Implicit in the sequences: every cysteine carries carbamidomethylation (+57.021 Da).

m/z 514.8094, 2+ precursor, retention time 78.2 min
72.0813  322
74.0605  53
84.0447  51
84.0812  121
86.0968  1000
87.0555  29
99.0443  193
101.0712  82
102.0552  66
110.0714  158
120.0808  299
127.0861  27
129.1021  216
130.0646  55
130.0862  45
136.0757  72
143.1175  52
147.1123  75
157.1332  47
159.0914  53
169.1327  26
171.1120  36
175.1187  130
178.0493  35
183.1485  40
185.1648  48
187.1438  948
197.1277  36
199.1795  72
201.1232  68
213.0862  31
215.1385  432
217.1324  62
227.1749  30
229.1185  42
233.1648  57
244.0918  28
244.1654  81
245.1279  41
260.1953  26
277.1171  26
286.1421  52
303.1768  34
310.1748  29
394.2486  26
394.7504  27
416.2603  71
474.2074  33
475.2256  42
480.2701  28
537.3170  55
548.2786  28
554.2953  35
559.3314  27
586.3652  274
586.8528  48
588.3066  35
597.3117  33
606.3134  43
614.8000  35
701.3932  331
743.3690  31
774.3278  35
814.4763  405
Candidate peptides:
1) TLLDGLLQR 99%
Modified residues: none | Elemental formula: C45H81N13O14 | Precursor error: +1.6 ppm | Protein's organism: Nasonia vitripennis | Neutral mass: 1027.604 Da
Peak annotations:
a1	74.0605
Q-NH3 immonium	84.0447
L/I immonium	86.0968
Q immonium	101.0712
int GL-CO	143.1175
int GL	171.1120
y1	175.1187
a2	187.1438
b2-H2O	197.1277
int LL-CO	199.1795
int LD-CO	201.1232
b2	215.1385
int LL	227.1749
int LD	229.1185
y2	303.1768
y3	416.2603
y5	586.3652
y6	701.3932
y7	814.4763

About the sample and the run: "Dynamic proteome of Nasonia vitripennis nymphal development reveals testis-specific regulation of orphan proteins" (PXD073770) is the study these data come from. Source organism: Nasonia vitripennis. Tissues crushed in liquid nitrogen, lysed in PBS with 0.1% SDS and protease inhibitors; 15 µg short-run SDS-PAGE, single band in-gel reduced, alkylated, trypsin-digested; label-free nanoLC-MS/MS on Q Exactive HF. Protease: trypsin. MS instrument: Q Exactive HF.